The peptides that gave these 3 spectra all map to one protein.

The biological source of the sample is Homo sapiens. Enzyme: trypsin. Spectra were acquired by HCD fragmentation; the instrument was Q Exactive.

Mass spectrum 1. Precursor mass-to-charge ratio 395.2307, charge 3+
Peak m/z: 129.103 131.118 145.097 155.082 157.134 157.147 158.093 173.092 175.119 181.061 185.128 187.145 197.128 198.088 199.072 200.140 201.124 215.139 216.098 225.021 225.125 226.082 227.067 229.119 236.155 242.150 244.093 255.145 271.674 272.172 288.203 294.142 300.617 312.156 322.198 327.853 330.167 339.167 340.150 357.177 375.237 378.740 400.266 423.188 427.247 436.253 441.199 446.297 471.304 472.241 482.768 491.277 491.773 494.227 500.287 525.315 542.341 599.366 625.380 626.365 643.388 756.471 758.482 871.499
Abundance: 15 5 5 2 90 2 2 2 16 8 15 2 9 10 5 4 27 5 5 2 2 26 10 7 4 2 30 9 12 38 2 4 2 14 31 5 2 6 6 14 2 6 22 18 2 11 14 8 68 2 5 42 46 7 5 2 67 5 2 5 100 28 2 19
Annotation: y1 (175.119), y2 (272.172), y3 (400.266), y4 (471.304), y4^2 (236.155), y5 (542.341), y5^2 (271.674), y6 (643.388), y6^2 (322.198), y7 (756.471), y7^2 (378.740), y8 (871.499), y8^2 (436.253), y9^2 (500.287), b2 (185.128), y1-NH3 (158.093), y2-NH3 (255.145), y5-NH3 (525.315), y6-H2O (625.380), y6-NH3 (626.365), y8-H2O^2 (427.247), y9-H2O^2 (491.277), y9-NH3^2 (491.773), a2 (157.134), int(TA-CO) (145.097), int(TA-H2O) (155.082), int(TA) (173.092), int(IT-CO) (187.145), int(IT-H2O) (197.128), int(AK) (200.140), int(DI-CO) (201.124), int(IT) (215.139), int(QD-CO) (216.098), int(DI) (229.119), int(LQ) (242.150), int(QD) (244.093), int(DIT-H2O) (312.156), int(DIT) (330.167), int(LQD) (357.177)
Proposed peptides:
- ALQDITAAKPR (0.99)

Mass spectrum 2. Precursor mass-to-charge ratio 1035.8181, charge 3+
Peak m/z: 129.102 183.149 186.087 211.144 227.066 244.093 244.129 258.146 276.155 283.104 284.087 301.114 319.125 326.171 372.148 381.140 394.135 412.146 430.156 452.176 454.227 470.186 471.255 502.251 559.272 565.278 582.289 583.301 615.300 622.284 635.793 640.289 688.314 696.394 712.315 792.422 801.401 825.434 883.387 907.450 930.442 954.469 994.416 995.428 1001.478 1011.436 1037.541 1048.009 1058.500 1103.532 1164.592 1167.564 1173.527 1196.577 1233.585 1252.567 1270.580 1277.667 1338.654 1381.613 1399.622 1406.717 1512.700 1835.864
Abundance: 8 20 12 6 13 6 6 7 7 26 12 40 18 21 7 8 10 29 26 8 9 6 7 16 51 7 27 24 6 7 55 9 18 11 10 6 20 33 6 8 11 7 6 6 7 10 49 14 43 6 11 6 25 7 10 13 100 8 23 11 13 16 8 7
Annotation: y2 (276.155), y4 (502.251), y5 (559.272), y6 (688.314), y7 (801.401), y8 (930.442), y9 (1001.478), y10 (1058.500), y11 (1173.527), y12 (1270.580), y12^2 (635.793), y13 (1399.622), y14 (1512.700), y19^2 (1048.009), y22^2 (1233.585), y24^2 (1338.654), b4 (430.156), b6 (640.289), b8 (883.387), b9 (1011.436), b16 (1835.864), y1-H2O (129.102), y2-H2O (258.146), y12-H2O (1252.567), y13-H2O (1381.613), y20-NH3^2 (1103.532), y21-NH3^2 (1167.564), b2-H2O (227.066), b3-H2O (284.087), b4-H2O (412.146), b6-H2O (622.284), b9-NH3 (994.416), int(PI-CO) (183.149), int(GQ) (186.087), int(PI) (211.144), int(DQ) (244.093), int(DK) (244.129), int(DGQ) (301.114), int(PID) (326.171), int(DQQ) (372.148), int(QPID) (454.227), int(PDGAE) (470.186), int(PIDQQ) (582.289), int(PIDKEI) (696.394), b9-NH3 13C (995.428)
Proposed peptides:
- EDGQPIDQQPIDKEIEPDGAELEGPEEK (0.99)

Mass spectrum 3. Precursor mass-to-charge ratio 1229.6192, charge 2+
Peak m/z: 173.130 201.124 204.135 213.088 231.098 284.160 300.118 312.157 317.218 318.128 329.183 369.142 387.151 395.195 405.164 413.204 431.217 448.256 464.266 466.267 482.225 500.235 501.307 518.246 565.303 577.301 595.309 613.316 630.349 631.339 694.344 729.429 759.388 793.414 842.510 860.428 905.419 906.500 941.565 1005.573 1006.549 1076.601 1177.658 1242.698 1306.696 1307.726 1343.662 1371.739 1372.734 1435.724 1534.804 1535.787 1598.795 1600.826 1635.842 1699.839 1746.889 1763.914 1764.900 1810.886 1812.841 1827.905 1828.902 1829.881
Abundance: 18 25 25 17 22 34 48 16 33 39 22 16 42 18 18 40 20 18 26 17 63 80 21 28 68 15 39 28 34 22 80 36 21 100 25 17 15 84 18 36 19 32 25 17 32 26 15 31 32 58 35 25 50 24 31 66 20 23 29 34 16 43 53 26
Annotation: y2 (204.135), y3 (317.218), y5 (565.303), y6 (694.344), y7 (793.414), y8 (906.500), y9 (1005.573), y10 (1076.601), y11 (1177.658), y12 (1306.696), y13 (1435.724), y14 (1598.795), y15 (1699.839), y16 (1827.905), b2 (201.124), b4 (431.217), b5 (518.246), b6 (631.339), b7 (759.388), b8 (860.428), b16 (1764.900), y5-CH4SO (501.307), y6-CH4SO (630.349), y9-CH4SO (941.565), y12-CH4SO (1242.698), y13-CH4SO (1371.739), y14-CH4SO (1534.804), y15-CH4SO (1635.842), y16-CH4SO (1763.914), y16-NH3 (1810.886), b3-H2O (284.160), b4-H2O (413.204), b5-H2O (500.235), b6-H2O (613.316), b16-H2O (1746.889), a2 (173.130), int(TE-H2O) (213.088), int(TE) (231.098), int(STE-H2O) (300.118), int(STE) (318.128), int(SIQ) (329.183), int(STES) (405.164), y13-CH4SO 13C (1372.734), y16 13C (1828.902)
Proposed peptides:
- ISTESIQTYEETAVIVETM(ox)IGK (0.99)

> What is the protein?
Filensin (BFSP1, Q12934).

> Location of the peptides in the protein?
ALQDITAAKPR (352-362), EDGQPIDQQPIDKEIEPDGAELEGPEEK (532-559), ISTESIQTYEETAVIVETMIGK (631-652).

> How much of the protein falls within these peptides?
Coverage by residue: 61 of 665 (9%).